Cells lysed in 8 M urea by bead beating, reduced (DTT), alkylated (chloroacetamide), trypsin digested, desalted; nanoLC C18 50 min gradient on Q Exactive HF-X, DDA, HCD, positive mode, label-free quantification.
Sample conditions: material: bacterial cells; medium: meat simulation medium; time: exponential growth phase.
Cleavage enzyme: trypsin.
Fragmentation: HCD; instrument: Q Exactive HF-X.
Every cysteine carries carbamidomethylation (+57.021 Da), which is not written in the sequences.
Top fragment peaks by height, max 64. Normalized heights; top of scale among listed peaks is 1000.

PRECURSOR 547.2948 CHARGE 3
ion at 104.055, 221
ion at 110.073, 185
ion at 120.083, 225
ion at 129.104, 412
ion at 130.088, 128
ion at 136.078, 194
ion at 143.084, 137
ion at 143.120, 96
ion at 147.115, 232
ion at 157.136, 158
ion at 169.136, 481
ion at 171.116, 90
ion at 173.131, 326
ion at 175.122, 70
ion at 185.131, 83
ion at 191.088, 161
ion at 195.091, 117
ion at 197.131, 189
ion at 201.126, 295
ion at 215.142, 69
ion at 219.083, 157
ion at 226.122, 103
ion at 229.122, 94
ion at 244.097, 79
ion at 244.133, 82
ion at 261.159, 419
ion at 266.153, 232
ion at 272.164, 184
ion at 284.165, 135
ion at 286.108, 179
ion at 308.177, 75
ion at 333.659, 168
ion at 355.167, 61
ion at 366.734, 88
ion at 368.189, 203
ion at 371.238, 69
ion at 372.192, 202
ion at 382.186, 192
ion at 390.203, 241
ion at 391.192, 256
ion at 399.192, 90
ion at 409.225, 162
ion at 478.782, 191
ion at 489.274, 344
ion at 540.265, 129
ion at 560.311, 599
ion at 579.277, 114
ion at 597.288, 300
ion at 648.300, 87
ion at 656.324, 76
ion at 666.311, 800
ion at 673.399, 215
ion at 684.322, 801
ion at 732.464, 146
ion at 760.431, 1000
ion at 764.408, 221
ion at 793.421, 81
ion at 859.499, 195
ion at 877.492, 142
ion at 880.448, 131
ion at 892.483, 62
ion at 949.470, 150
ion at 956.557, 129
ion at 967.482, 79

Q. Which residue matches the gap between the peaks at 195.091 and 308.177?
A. That is a gap of 113.086, so it matches leucine or isoleucine (L/I) (residue mass 113.084).

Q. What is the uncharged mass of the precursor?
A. Result 1638.863 Da; calc: (m/z − 1.00728) × 3.

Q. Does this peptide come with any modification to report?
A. No, nothing to report.

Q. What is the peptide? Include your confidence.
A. HGLTMGSPVSLAVENK
Certainty: 99%

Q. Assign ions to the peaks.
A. 104.055: imm. M, 110.073: imm. H, 129.104: y1-H2O, 130.088: y1-NH3, 143.120: internal-GL-CO, 147.115: y1, 157.136: internal-LA-CO, 169.136: internal-PV-CO, 171.116: internal-GL, 173.131: internal-SL-CO, 185.131: internal-LA, 195.091: b2, 197.131: internal-PV, 201.126: internal-SL, 215.142: internal-LT, 229.122: internal-VE, 244.097: internal-EN, 244.133: y2-NH3, 261.159: y2, 266.153: internal-SPV-H2O, 272.164: internal-GLT, 284.165: internal-SPV, 308.177: b3, 333.659: b7-H2O++, 372.192: y3-H2O, 382.186: b8-H2O++, 390.203: y3, 391.192: b8++, 409.225: b4, 478.782: y9++, 489.274: y4, 540.265: b5, 560.311: y5, 579.277: b6-H2O, 597.288: b6, 656.324: a7, 666.311: b7-H2O, 673.399: y6, 684.322: b7, 760.431: y7, 859.499: y8, 880.448: b9, 949.470: b10-H2O, 956.557: y9, 967.482: b10

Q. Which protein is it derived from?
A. Chorismate synthase (aroC, A0A2R8A3T9, Carnobacterium divergens), residues 64 to 79.

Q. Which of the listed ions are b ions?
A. b2, b3, b4, b5, b6, b7, b8, b9 and b10.